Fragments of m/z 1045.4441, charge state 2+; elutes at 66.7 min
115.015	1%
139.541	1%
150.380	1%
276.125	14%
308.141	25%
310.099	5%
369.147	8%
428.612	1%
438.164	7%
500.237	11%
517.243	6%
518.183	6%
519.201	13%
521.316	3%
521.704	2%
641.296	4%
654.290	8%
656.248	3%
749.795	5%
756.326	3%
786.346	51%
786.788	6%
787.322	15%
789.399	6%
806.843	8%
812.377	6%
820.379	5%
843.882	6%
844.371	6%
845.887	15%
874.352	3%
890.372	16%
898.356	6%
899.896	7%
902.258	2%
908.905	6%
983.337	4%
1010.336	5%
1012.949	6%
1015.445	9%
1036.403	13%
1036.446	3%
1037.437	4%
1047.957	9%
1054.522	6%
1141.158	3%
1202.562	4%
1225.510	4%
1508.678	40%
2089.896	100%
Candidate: SSTENPGTDM[Oxidation]IWTLM[Oxidation]SC[Carbamidomethyl]K
Reliability: uncertain
Observed mass: 2088.874 Da
Interpreted peaks: 519.20 [b5]; 654.29 [y5]; 656.25 [b7-NH3]; 756.33 [b8-H2O]; 786.35 [y13²⁺]; 1036.40 [b10]; 1036.45 [prec-H2O²⁺]; 1054.52 [y8]

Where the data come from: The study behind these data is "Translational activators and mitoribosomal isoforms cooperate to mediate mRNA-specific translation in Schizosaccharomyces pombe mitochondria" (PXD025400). The sample was taken from Schizosaccharomyces pombe 927. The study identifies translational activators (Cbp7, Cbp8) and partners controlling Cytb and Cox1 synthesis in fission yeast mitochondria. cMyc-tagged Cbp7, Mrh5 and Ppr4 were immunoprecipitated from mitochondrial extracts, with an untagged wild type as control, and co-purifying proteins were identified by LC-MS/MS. Anti-cMyc immunoprecipitation from mitochondria (Mg2+), short SDS-PAGE migration, Coomassie staining, in-gel trypsin digestion; nanoElute C18 Aurora column 100 min gradient, timsTOF Pro PASEF DDA, m/z 100-1700. Experimental condition: material: mitochondria; extract: anti-cMyc immunoprecipitate. Protein digestion was performed with trypsin. Data acquired on timsTOF Pro.